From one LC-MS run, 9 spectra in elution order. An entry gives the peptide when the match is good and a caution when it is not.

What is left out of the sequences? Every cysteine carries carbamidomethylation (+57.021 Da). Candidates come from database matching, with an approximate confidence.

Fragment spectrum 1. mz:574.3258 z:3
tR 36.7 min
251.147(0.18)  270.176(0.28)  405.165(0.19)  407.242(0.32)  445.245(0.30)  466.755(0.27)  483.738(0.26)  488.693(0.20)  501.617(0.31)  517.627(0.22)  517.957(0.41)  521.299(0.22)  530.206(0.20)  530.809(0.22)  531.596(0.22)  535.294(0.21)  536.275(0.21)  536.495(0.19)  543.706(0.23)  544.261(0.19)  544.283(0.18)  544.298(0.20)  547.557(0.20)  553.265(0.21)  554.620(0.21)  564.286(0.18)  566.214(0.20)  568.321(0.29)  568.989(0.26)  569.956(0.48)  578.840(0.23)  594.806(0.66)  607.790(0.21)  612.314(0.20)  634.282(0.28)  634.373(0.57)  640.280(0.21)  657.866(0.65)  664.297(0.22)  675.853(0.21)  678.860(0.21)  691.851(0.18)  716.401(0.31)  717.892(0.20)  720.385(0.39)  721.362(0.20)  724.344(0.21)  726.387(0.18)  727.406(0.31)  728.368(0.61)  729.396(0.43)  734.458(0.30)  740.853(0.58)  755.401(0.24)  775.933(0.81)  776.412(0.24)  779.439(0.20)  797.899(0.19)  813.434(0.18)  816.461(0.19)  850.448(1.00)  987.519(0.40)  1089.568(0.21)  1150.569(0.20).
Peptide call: unidentified
Observed mass: 1719.956 Da

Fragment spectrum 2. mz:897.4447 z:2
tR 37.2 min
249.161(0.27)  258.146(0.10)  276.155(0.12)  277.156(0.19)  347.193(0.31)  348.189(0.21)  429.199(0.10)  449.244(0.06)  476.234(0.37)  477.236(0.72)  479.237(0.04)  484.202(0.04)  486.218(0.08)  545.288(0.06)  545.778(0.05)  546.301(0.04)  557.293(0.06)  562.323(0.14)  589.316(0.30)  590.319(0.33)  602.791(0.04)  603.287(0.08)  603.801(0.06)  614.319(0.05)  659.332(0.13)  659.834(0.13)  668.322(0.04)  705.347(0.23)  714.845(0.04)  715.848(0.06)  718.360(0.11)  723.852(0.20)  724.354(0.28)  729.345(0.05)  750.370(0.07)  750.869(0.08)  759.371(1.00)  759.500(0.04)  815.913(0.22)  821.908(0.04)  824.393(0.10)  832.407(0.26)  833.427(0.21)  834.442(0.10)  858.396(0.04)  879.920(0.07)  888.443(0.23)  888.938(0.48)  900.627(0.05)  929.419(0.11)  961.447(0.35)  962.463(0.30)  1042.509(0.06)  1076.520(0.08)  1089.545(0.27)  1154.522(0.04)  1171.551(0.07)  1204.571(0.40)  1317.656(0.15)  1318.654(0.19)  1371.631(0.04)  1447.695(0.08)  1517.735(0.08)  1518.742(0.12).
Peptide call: YIAEIDKENEIEAEK
Match confidence: more likely than not, 75%
Observed mass: 1792.875 Da
Identified fragments:
249.161(0.27)[a2]  258.146(0.10)[y2-H2O]  276.155(0.12)[y2]  277.156(0.19)[b2]  347.193(0.31)[y3]  348.189(0.21)[b3]  429.199(0.10)[internal AEID]  449.244(0.06)[?]  476.234(0.37)[y4]  477.236(0.72)[b4]  479.237(0.04)[?]  484.202(0.04)[?]  486.218(0.08)[internal ENEI]  545.288(0.06)[?]  545.778(0.05)[?]  546.301(0.04)[?]  557.293(0.06)[?]  562.323(0.14)[a5]  589.316(0.30)[y5]  590.319(0.33)[b5]  602.791(0.04)[y10²⁺]  603.287(0.08)[b10²⁺]  603.801(0.06)[?]  614.319(0.05)[?]  659.332(0.13)[y11²⁺]  659.834(0.13)[b11²⁺]  668.322(0.04)[?]  705.347(0.23)[b6]  714.845(0.04)[y12-H2O²⁺]  715.848(0.06)[?]  718.360(0.11)[y6]  723.852(0.20)[y12²⁺]  724.354(0.28)[b12²⁺]  729.345(0.05)[?]  750.370(0.07)[y13-H2O²⁺]  750.869(0.08)[b13-H2O²⁺]  759.371(1.00)[y13²⁺]  759.500(0.04)[?]  815.913(0.22)[y14²⁺]  821.908(0.04)[?]  824.393(0.10)[b14²⁺]  832.407(0.26)[y7]  833.427(0.21)[?]  834.442(0.10)[?]  858.396(0.04)[?]  879.920(0.07)[?]  888.443(0.23)[precursor-H2O²⁺]  888.938(0.48)[precursor-NH3²⁺]  900.627(0.05)[?]  929.419(0.11)[?]  961.447(0.35)[y8]  962.463(0.30)[?]  1042.509(0.06)[?]  1076.520(0.08)[b9]  1089.545(0.27)[y9]  1154.522(0.04)[?]  1171.551(0.07)[?]  1204.571(0.40)[y10]  1317.656(0.15)[y11]  1318.654(0.19)[b11]  1371.631(0.04)[?]  1447.695(0.08)[b12]  1517.735(0.08)[y13]  1518.742(0.12)[b13].

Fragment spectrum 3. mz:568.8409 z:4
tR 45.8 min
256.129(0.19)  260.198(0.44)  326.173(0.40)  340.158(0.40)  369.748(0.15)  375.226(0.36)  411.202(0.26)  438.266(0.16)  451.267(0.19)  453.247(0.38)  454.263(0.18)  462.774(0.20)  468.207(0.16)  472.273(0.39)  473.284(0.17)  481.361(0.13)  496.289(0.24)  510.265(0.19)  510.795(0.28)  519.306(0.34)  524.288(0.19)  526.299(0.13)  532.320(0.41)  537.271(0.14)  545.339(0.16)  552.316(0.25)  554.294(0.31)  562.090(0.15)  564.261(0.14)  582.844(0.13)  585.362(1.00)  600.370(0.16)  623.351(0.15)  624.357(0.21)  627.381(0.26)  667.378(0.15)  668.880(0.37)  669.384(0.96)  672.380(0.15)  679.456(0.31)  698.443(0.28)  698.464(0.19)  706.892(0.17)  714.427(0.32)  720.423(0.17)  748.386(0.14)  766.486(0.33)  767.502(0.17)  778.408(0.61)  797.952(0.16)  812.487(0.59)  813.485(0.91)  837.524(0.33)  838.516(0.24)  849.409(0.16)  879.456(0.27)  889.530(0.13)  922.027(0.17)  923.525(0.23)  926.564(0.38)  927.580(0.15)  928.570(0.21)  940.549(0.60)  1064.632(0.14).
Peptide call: LGVK[Methyl]PLGSAVATTHIVNKPDLK
Match confidence: more likely than not, 80%
Observed mass: 2271.334 Da
Identified fragments:
256.129(0.19)[?]  260.198(0.44)[y2]  326.173(0.40)[internal PDL]  340.158(0.40)[?]  369.748(0.15)[?]  375.226(0.36)[y3]  411.202(0.26)[internal ATTH]  438.266(0.16)[?]  451.267(0.19)[internal THIV]  453.247(0.38)[internal TTHI]  454.263(0.18)[y4-H2O]  462.774(0.20)[?]  468.207(0.16)[?]  472.273(0.39)[y4]  473.284(0.17)[?]  481.361(0.13)[?]  496.289(0.24)[?]  510.265(0.19)[?]  510.795(0.28)[?]  519.306(0.34)[?]  524.288(0.19)[?]  526.299(0.13)[?]  532.320(0.41)[y9²⁺]  537.271(0.14)[?]  545.339(0.16)[?]  552.316(0.25)[?]  554.294(0.31)[?]  562.090(0.15)[?]  564.261(0.14)[?]  582.844(0.13)[y10²⁺]  585.362(1.00)[?]  600.370(0.16)[y5]  623.351(0.15)[?]  624.357(0.21)[y11-H2O²⁺]  627.381(0.26)[?]  667.378(0.15)[?]  668.880(0.37)[y12²⁺]  669.384(0.96)[?]  672.380(0.15)[?]  679.456(0.31)[b7]  698.443(0.28)[?]  698.464(0.19)[?]  706.892(0.17)[?]  714.427(0.32)[y6]  720.423(0.17)[y21³⁺]  748.386(0.14)[?]  766.486(0.33)[b8]  767.502(0.17)[?]  778.408(0.61)[?]  797.952(0.16)[?]  812.487(0.59)[?]  813.485(0.91)[y7]  837.524(0.33)[b9]  838.516(0.24)[?]  849.409(0.16)[?]  879.456(0.27)[?]  889.530(0.13)[?]  922.027(0.17)[y18-H2O²⁺]  923.525(0.23)[?]  926.564(0.38)[y8]  927.580(0.15)[?]  928.570(0.21)[?]  940.549(0.60)[b19-H2O²⁺]  1064.632(0.14)[?].

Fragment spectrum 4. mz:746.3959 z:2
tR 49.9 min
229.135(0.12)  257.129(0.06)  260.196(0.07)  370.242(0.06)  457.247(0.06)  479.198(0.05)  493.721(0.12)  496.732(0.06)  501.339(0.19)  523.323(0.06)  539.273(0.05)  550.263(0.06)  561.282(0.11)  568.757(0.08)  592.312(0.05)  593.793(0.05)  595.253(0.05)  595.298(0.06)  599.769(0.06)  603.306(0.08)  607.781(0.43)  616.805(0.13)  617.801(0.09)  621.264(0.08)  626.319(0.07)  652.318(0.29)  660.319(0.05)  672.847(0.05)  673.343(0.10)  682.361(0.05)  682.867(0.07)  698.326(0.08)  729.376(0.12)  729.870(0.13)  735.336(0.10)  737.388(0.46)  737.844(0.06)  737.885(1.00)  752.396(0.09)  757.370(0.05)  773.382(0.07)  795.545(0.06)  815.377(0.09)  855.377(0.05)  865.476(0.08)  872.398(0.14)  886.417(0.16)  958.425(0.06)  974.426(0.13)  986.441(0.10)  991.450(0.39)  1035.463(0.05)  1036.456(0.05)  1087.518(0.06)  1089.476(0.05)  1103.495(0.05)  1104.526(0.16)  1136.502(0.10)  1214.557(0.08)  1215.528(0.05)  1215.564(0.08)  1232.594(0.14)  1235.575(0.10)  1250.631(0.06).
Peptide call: QLEQQLNDLQIK with a sodium ion in place of a proton (+21.982 Da) (unlocalised)
Match confidence: about even, 45%
Runners-up: QLEQQLNDIQIK and a sodium ion in place of a proton (+21.982 Da), position not fixed by the fragments, about even, 45%
These differ only by I and L, which have the same mass.
Observed mass: 1490.777 Da
Identified fragments, assuming the first:
229.135(0.12)[?]  257.129(0.06)[?]  260.196(0.07)[y2]  370.242(0.06)[?]  457.247(0.06)[?]  479.198(0.05)[?]  493.721(0.12)[?]  496.732(0.06)[?]  501.339(0.19)[y4]  523.323(0.06)[?]  539.273(0.05)[?]  550.263(0.06)[?]  561.282(0.11)[?]  568.757(0.08)[?]  592.312(0.05)[?]  593.793(0.05)[?]  595.253(0.05)[?]  595.298(0.06)[?]  599.769(0.06)[?]  603.306(0.08)[?]  607.781(0.43)[?]  616.805(0.13)[y10-H2O²⁺]  617.801(0.09)[?]  621.264(0.08)[?]  626.319(0.07)[?]  652.318(0.29)[?]  660.319(0.05)[?]  672.847(0.05)[?]  673.343(0.10)[?]  682.361(0.05)[y11²⁺]  682.867(0.07)[y11²⁺+i]  698.326(0.08)[?]  729.376(0.12)[?]  729.870(0.13)[?]  735.336(0.10)[?]  737.388(0.46)[precursor-H2O²⁺]  737.844(0.06)[?]  737.885(1.00)[precursor-NH3²⁺]  752.396(0.09)[y6]  757.370(0.05)[?]  773.382(0.07)[?]  795.545(0.06)[?]  815.377(0.09)[?]  855.377(0.05)[?]  865.476(0.08)[y7]  872.398(0.14)[?]  886.417(0.16)[?]  958.425(0.06)[?]  974.426(0.13)[b8-NH3]  986.441(0.10)[?]  991.450(0.39)[b8]  1035.463(0.05)[?]  1036.456(0.05)[?]  1087.518(0.06)[b9-NH3]  1089.476(0.05)[?]  1103.495(0.05)[?]  1104.526(0.16)[b9]  1136.502(0.10)[?]  1214.557(0.08)[b10-H2O]  1215.528(0.05)[?]  1215.564(0.08)[b10-NH3]  1232.594(0.14)[b10]  1235.575(0.10)[?]  1250.631(0.06)[y10].

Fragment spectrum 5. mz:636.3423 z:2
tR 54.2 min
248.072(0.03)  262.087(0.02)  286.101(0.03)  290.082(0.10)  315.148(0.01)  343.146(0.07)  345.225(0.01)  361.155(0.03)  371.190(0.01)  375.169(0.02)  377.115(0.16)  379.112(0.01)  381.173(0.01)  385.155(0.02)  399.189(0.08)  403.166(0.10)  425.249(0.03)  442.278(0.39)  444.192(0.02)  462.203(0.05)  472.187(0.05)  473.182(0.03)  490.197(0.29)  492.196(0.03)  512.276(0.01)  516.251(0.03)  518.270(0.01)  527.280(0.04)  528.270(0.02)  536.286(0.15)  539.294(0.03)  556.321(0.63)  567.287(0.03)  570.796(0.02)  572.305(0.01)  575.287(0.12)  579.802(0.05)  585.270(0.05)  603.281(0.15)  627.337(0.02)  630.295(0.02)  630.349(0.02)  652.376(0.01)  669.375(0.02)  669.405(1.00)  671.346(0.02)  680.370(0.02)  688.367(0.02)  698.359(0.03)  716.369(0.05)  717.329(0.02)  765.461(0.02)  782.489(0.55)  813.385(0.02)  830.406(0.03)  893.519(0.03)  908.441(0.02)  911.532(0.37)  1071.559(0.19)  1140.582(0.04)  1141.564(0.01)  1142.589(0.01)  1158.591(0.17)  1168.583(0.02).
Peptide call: no reliable match
Observed mass: 1270.670 Da

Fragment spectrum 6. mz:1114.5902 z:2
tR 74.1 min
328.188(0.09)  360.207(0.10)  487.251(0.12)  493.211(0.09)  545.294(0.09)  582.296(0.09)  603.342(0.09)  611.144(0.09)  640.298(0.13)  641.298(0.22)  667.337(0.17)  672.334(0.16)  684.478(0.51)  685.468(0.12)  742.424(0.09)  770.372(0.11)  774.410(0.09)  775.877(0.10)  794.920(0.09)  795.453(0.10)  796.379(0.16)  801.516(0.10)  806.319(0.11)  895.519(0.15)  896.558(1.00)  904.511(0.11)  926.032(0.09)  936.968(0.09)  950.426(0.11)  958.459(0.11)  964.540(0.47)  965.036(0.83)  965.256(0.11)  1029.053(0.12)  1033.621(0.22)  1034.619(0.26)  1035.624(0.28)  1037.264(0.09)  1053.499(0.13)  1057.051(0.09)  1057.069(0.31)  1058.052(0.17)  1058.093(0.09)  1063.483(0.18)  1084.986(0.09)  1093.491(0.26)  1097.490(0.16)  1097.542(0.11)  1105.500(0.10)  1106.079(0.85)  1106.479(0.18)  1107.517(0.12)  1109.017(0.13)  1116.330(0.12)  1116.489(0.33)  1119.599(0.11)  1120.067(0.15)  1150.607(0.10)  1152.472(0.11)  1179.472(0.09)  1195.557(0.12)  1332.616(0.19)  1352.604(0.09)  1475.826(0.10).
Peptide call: unassigned
Observed mass: 2227.166 Da

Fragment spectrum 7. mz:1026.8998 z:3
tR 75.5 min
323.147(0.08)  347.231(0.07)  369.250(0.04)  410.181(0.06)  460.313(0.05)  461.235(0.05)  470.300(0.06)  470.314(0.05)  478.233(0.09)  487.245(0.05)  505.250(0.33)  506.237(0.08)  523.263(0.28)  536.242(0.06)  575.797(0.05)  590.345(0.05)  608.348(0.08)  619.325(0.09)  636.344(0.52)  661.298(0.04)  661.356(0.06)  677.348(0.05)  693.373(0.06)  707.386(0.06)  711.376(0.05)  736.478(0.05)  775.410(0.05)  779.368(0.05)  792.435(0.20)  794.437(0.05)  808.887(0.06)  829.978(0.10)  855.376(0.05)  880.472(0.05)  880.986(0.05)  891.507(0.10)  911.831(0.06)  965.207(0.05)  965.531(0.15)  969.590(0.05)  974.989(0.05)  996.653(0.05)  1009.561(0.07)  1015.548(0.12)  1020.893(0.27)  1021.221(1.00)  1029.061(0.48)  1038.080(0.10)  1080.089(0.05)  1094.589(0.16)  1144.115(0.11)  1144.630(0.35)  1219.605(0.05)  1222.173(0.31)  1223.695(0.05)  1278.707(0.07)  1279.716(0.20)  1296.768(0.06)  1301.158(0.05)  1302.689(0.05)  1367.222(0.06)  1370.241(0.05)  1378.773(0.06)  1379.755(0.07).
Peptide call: QGHSLIGVVNGSAVTSQFGQGN[Deamidated]RPILLLSK
Match confidence: about even, 45%
Runners-up: QGHSLIGVVNGSAVTSQFGQ[Deamidated]GNRPILLLSK, less likely, 25%; QGHSLIGVVN[Deamidated]GSAVTSQFGQGNRPILLLSK, less likely, 15%
The peaks do not settle the modification site.
Observed mass: 3077.678 Da
Identified fragments, assuming the first:
323.147(0.08)[b3]  347.231(0.07)[y3]  369.250(0.04)[internal IGVV]  410.181(0.06)[b4]  460.313(0.05)[y4]  461.235(0.05)[?]  470.300(0.06)[?]  470.314(0.05)[y8²⁺]  478.233(0.09)[?]  487.245(0.05)[?]  505.250(0.33)[b5-H2O]  506.237(0.08)[b5-NH3]  523.263(0.28)[b5]  536.242(0.06)[?]  575.797(0.05)[?]  590.345(0.05)[?]  608.348(0.08)[a6]  619.325(0.09)[b6-NH3]  636.344(0.52)[b6]  661.298(0.04)[?]  661.356(0.06)[?]  677.348(0.05)[?]  693.373(0.06)[b7]  707.386(0.06)[?]  711.376(0.05)[?]  736.478(0.05)[?]  775.410(0.05)[b8-NH3]  779.368(0.05)[?]  792.435(0.20)[b8]  794.437(0.05)[?]  808.887(0.06)[?]  829.978(0.10)[y15²⁺]  855.376(0.05)[?]  880.472(0.05)[y16²⁺]  880.986(0.05)[?]  891.507(0.10)[b9]  911.831(0.06)[?]  965.207(0.05)[y28³⁺]  965.531(0.15)[y18²⁺]  969.590(0.05)[?]  974.989(0.05)[?]  996.653(0.05)[?]  1009.561(0.07)[?]  1015.548(0.12)[?]  1020.893(0.27)[precursor-H2O³⁺]  1021.221(1.00)[precursor-NH3³⁺]  1029.061(0.48)[y20-NH3²⁺]  1038.080(0.10)[?]  1080.089(0.05)[?]  1094.589(0.16)[y21²⁺]  1144.115(0.11)[y22²⁺]  1144.630(0.35)[?]  1219.605(0.05)[?]  1222.173(0.31)[y24²⁺]  1223.695(0.05)[?]  1278.707(0.07)[y25²⁺]  1279.716(0.20)[y12-NH3]  1296.768(0.06)[y12]  1301.158(0.05)[b26-H2O²⁺]  1302.689(0.05)[b14-NH3]  1367.222(0.06)[?]  1370.241(0.05)[y27-NH3²⁺]  1378.773(0.06)[y27²⁺]  1379.755(0.07)[?].

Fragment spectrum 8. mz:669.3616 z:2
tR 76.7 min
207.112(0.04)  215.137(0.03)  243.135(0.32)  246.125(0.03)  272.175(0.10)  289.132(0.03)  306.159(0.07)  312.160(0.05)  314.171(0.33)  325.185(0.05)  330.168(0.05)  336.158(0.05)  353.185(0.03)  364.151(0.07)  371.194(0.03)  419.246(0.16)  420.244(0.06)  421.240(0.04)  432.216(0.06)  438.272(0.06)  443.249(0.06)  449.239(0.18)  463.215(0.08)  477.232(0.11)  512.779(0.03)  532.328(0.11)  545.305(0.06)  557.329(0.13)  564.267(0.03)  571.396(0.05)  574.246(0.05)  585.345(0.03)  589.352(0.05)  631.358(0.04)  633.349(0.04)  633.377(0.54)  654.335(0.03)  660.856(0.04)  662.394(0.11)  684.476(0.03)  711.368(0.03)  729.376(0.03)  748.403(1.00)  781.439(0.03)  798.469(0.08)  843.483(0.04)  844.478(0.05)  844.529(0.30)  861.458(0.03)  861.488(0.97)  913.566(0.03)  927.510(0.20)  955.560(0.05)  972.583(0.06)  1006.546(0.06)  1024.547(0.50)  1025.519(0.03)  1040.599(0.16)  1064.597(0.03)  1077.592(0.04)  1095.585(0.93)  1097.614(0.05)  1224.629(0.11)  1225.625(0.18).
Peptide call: unassigned
Observed mass: 1336.709 Da

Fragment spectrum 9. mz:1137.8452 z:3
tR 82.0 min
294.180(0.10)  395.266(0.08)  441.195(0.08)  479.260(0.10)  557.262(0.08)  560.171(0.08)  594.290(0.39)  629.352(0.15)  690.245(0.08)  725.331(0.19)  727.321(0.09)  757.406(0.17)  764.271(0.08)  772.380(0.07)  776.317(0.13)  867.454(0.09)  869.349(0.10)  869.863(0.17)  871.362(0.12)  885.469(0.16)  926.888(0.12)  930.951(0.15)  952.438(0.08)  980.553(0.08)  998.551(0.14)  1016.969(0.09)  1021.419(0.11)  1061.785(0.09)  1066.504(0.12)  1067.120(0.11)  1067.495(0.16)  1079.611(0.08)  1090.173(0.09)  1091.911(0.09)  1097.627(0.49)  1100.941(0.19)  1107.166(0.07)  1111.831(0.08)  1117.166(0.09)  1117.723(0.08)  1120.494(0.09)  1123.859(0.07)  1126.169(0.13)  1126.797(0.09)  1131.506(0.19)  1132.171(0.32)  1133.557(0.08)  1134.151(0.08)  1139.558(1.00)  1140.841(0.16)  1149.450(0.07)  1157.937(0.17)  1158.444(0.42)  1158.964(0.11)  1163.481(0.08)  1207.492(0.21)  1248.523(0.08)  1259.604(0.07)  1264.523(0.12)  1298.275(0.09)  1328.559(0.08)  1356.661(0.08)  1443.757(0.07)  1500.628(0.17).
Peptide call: LVSLSEQQLVDCSTNWGN[Ammonia-loss]NGCNGGLMDNAFK
Match confidence: less likely, 15%
Runners-up: LVSLSEQQLVDCSTNWGNN[Ammonia-loss]GCNGGLMDNAFK, less likely, 15%
The peaks do not settle the modification site.
Observed mass: 3410.514 Da
Identified fragments, assuming the first:
294.180(0.10)[y2]  395.266(0.08)[b4-H2O]  441.195(0.08)[?]  479.260(0.10)[y4]  557.262(0.08)[?]  560.171(0.08)[?]  594.290(0.39)[y5]  629.352(0.15)[b6]  690.245(0.08)[?]  725.331(0.19)[y6]  727.321(0.09)[?]  757.406(0.17)[b7]  764.271(0.08)[?]  772.380(0.07)[?]  776.317(0.13)[y15²⁺]  867.454(0.09)[b8-H2O]  869.349(0.10)[y16²⁺]  869.863(0.17)[?]  871.362(0.12)[?]  885.469(0.16)[b8]  926.888(0.12)[?]  930.951(0.15)[?]  952.438(0.08)[y9]  980.553(0.08)[b9-H2O]  998.551(0.14)[b9]  1016.969(0.09)[?]  1021.419(0.11)[?]  1061.785(0.09)[?]  1066.504(0.12)[y10]  1067.120(0.11)[y29³⁺]  1067.495(0.16)[?]  1079.611(0.08)[b10-H2O]  1090.173(0.09)[?]  1091.911(0.09)[y20-NH3²⁺]  1097.627(0.49)[b10]  1100.941(0.19)[?]  1107.166(0.07)[?]  1111.831(0.08)[?]  1117.166(0.09)[?]  1117.723(0.08)[?]  1120.494(0.09)[?]  1123.859(0.07)[?]  1126.169(0.13)[?]  1126.797(0.09)[?]  1131.506(0.19)[?]  1132.171(0.32)[precursor-NH3³⁺]  1133.557(0.08)[?]  1134.151(0.08)[?]  1139.558(1.00)[?]  1140.841(0.16)[?]  1149.450(0.07)[y21-NH3²⁺]  1157.937(0.17)[y21²⁺]  1158.444(0.42)[y21²⁺+i]  1158.964(0.11)[?]  1163.481(0.08)[?]  1207.492(0.21)[y22²⁺]  1248.523(0.08)[?]  1259.604(0.07)[?]  1264.523(0.12)[?]  1298.275(0.09)[?]  1328.559(0.08)[?]  1356.661(0.08)[?]  1443.757(0.07)[?]  1500.628(0.17)[?].

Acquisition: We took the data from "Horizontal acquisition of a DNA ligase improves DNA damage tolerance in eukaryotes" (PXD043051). The sample analysed here came from Adineta vaga. Experimental condition: material: whole animal soluble protein extract. The protein sample was treated with trypsin for digestion. The experiment used timsTOF Pro as its mass spectrometer.